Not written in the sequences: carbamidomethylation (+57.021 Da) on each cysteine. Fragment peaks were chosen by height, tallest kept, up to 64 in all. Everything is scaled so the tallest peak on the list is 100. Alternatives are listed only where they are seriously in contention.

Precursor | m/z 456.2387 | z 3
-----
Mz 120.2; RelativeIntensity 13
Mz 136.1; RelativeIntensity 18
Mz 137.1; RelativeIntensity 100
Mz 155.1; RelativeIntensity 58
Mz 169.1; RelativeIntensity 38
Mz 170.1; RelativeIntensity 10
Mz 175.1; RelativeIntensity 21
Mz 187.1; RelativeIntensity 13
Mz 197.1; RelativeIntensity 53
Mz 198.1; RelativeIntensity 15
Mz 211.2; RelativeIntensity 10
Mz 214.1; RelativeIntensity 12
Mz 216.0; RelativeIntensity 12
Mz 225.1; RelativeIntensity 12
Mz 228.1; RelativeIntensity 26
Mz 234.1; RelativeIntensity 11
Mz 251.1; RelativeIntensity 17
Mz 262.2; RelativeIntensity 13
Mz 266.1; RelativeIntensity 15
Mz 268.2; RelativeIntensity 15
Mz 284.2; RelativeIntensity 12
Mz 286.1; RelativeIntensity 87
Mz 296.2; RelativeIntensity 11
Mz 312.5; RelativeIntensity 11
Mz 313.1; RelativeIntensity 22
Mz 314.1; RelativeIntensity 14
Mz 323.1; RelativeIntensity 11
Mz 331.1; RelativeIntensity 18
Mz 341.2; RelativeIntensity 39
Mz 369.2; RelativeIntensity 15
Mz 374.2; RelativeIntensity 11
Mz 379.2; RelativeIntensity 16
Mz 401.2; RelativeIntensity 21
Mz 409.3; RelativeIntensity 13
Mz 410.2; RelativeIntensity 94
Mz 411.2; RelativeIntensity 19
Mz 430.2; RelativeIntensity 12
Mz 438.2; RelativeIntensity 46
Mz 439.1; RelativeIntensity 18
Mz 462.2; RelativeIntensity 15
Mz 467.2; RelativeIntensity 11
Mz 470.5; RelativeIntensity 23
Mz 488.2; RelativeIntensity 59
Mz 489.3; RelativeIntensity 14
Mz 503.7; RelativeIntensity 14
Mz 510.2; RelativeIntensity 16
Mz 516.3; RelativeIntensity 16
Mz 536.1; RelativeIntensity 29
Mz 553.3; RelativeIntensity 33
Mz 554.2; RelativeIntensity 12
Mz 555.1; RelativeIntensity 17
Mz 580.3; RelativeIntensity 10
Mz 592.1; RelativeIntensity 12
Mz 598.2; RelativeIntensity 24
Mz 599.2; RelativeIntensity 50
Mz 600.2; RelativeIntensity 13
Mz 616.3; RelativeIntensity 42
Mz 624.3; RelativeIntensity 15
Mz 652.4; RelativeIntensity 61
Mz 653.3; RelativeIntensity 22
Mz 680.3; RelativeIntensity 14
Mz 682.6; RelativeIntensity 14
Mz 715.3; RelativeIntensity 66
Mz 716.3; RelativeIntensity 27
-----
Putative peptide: K[Label:13C(6)15N(2)]FGDPVVQSDMK[Label:13C(6)15N(2)] (prob. 99%)
Formula: C47[13C]12H95N11[15N]4O19S; Calculated mass: 1365.6933 Da; Precursor mass error: +0.7 ppm; Backbone bonds with an ion: 9 of 11; Measured neutral mass: 1365.694 Da; Residues the ladder does not order: K1-F2, D4-P5
Fragment assignments:
-----
Mz 120.2; RelativeIntensity 13; id none
Mz 136.1; RelativeIntensity 18; id none
Mz 137.1; RelativeIntensity 100; id y1-H2O
Mz 155.1; RelativeIntensity 58; id y1
Mz 169.1; RelativeIntensity 38; id none
Mz 170.1; RelativeIntensity 10; id none
Mz 175.1; RelativeIntensity 21; id none
Mz 187.1; RelativeIntensity 13; id none
Mz 197.1; RelativeIntensity 53; id none
Mz 198.1; RelativeIntensity 15; id none
Mz 211.2; RelativeIntensity 10; id none
Mz 214.1; RelativeIntensity 12; id none
Mz 216.0; RelativeIntensity 12; id none
Mz 225.1; RelativeIntensity 12; id none
Mz 228.1; RelativeIntensity 26; id none
Mz 234.1; RelativeIntensity 11; id none
Mz 251.1; RelativeIntensity 17; id none
Mz 262.2; RelativeIntensity 13; id none
Mz 266.1; RelativeIntensity 15; id none
Mz 268.2; RelativeIntensity 15; id none
Mz 284.2; RelativeIntensity 12; id b2
Mz 286.1; RelativeIntensity 87; id y2
Mz 296.2; RelativeIntensity 11; id none
Mz 312.5; RelativeIntensity 11; id none
Mz 313.1; RelativeIntensity 22; id none
Mz 314.1; RelativeIntensity 14; id none
Mz 323.1; RelativeIntensity 11; id b3-H2O
Mz 331.1; RelativeIntensity 18; id none
Mz 341.2; RelativeIntensity 39; id b3
Mz 369.2; RelativeIntensity 15; id none
Mz 374.2; RelativeIntensity 11; id none
Mz 379.2; RelativeIntensity 16; id none
Mz 401.2; RelativeIntensity 21; id y3
Mz 409.3; RelativeIntensity 13; id none
Mz 410.2; RelativeIntensity 94; id none
Mz 411.2; RelativeIntensity 19; id none
Mz 430.2; RelativeIntensity 12; id none
Mz 438.2; RelativeIntensity 46; id b4-H2O
Mz 439.1; RelativeIntensity 18; id b4-H2O+i
Mz 462.2; RelativeIntensity 15; id none
Mz 467.2; RelativeIntensity 11; id none
Mz 470.5; RelativeIntensity 23; id none
Mz 488.2; RelativeIntensity 59; id y4
Mz 489.3; RelativeIntensity 14; id y4+i
Mz 503.7; RelativeIntensity 14; id none
Mz 510.2; RelativeIntensity 16; id none
Mz 516.3; RelativeIntensity 16; id none
Mz 536.1; RelativeIntensity 29; id none
Mz 553.3; RelativeIntensity 33; id b5
Mz 554.2; RelativeIntensity 12; id b5+i
Mz 555.1; RelativeIntensity 17; id none
Mz 580.3; RelativeIntensity 10; id none
Mz 592.1; RelativeIntensity 12; id none
Mz 598.2; RelativeIntensity 24; id none
Mz 599.2; RelativeIntensity 50; id none
Mz 600.2; RelativeIntensity 13; id none
Mz 616.3; RelativeIntensity 42; id y5
Mz 624.3; RelativeIntensity 15; id none
Mz 652.4; RelativeIntensity 61; id b6
Mz 653.3; RelativeIntensity 22; id b6+i
Mz 680.3; RelativeIntensity 14; id none
Mz 682.6; RelativeIntensity 14; id none
Mz 715.3; RelativeIntensity 66; id y6
Mz 716.3; RelativeIntensity 27; id y6+i
-----

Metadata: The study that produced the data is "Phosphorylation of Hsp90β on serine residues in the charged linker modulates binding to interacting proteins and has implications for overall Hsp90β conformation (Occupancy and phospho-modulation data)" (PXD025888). The biological material was derived from Homo sapiens. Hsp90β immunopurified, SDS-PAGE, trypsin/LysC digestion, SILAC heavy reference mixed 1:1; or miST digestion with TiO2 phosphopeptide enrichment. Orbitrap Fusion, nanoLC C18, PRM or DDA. The measurements were made on Orbitrap Fusion. Fragment tolerance: 0.5 m/z.